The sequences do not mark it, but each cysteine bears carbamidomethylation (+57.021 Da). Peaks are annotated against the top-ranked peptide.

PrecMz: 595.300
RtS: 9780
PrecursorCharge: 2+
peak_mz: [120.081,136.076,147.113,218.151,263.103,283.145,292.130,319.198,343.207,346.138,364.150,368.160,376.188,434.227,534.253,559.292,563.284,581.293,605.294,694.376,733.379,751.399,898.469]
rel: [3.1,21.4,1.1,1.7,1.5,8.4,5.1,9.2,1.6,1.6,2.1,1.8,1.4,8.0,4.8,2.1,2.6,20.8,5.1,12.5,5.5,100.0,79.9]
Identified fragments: {"y1": 147.113, "y2": 218.151, "y3": 319.198, "y4": 434.227, "y5": 581.293, "y6": 694.376, "y7": 751.399, "y8": 898.469, "b3": 292.130, "y5-H2O": 563.284, "int(FD)": 263.103, "int(FDT-H2O)": 346.138, "int(FDT)": 364.150, "int(YFG)": 368.160, "int(LFD)": 376.188, "imm F": 120.081, "imm Y": 136.076}
Ranked matches:
* GAYFGLFDTAK (confidence 0.99)
Theoretical neutral mass: 1188.5815 Da | Share of listed intensity explained: 91% | Cleavages seen: 8 of 10 | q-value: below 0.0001 | Organism: Toxoplasma gondii | Order not fixed by the main ion series: G1-Y3

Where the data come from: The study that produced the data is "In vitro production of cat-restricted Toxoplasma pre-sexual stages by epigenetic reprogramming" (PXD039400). Species in the dataset: Homo sapiens and Toxoplasma gondii RH. Conditions of this sample: strain: RH AP2XII-1 mAID / AP2XI-2 mAID; material: infected human foreskin fibroblast cells; genotype: AP2XII-1 and AP2XI-2 conditional double knockdown (auxin-inducible degron); treatment: indole-3-acetic acid (AP2 depletion); time: 48 h; medium: DMEM with 10% fetal bovine serum. Digestion enzyme: trypsin. Acquired on Q Exactive HF.